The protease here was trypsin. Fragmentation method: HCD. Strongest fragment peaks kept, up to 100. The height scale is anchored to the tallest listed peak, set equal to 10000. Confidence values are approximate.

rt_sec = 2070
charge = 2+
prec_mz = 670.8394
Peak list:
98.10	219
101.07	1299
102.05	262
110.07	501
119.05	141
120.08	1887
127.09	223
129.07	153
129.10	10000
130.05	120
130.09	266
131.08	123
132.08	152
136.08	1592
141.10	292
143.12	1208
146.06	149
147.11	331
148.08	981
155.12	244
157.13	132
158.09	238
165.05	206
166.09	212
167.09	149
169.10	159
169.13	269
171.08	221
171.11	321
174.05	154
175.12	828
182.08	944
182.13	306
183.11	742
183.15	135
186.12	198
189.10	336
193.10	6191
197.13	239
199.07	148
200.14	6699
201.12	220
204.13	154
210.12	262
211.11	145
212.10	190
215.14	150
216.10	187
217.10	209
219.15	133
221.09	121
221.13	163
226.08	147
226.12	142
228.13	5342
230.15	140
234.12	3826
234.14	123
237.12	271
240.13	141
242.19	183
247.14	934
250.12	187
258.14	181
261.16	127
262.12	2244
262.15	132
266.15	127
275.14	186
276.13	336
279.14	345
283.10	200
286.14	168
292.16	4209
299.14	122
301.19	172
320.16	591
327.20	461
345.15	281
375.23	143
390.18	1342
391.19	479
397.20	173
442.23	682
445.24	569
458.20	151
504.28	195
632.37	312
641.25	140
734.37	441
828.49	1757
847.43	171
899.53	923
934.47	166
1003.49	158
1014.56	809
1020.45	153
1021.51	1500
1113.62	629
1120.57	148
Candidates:
1) [Carbamidomethyl]-YVSSLTEEISR | favoured, 75%
Observed mass: 1339.664 Da
Annotated peaks: {"175.12": "y1", "262.15": "y2", "375.23": "y3", "504.28": "y4", "734.37": "y6", "1021.51": "y9", "221.09": "b1", "320.16": "b2", "158.09": "y1-NH3", "193.10": "a1", "292.16": "a2", "102.05": "Imm-E", "136.08": "Imm-Y"}